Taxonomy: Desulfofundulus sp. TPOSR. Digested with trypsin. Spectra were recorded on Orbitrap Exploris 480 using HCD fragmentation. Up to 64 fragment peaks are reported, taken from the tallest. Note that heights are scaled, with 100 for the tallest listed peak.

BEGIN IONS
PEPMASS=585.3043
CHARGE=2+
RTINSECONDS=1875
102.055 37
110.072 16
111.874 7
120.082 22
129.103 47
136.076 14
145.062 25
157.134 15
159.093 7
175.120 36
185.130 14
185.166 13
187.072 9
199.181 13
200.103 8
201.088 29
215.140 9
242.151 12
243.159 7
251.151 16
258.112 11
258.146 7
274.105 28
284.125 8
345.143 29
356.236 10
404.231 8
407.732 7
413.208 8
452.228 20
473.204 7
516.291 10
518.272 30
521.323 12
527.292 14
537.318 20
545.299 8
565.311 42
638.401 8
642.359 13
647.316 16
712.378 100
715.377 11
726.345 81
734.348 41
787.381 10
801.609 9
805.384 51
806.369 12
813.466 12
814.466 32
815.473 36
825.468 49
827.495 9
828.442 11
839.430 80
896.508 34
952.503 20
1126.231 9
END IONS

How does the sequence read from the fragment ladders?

Taking the precursor at m/z 585.3043 with its charge of 2+, we get a neutral mass of 1168.594 Da.

Reading the y ions from the C-terminus, with water plus a proton (19.018) as the start:
y1 175.120: +156.102 = R
y3 452.228: +277.108 = a gap that could be N + Y
y4 565.311: +113.083 = L/I
y5 712.378: +147.067 = F
y6 825.468: +113.090 = L/I
y7 896.508: +71.040 = A
From the final y ion to the full peptide (MH+): 273.09 = a gap that could be S + W

The b series is read from the N-terminus and starts from a proton (1.007):
b2 145.062: +144.055 = a gap that could be G + S
b3 274.105: +129.043 = E
b4 345.143: +71.038 = A

The steps fix [144.055 Da]EALFL[277.108 Da]R, where a mass stands for residues that they leave open. L = Leu or Ile.

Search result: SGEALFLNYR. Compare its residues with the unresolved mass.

- SG: calculated 144.053, observed 144.055
- NY: calculated 277.106, observed 277.108
Its calculated mass is 1168.588 Da, and the precursor gives 1168.594.

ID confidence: near certain
Annotated peaks: 712.378 is y_5; 825.468 is y_6; 565.311 is y_4; 102.055 is immonium E; 175.120 is y_1; 896.508 is y_7; 345.143 is b_4; 274.105 is b_3; 145.062 is b_2; 120.082 is immonium F; 452.228 is y_3; 136.076 is immonium Y; 258.112 is internal-GEA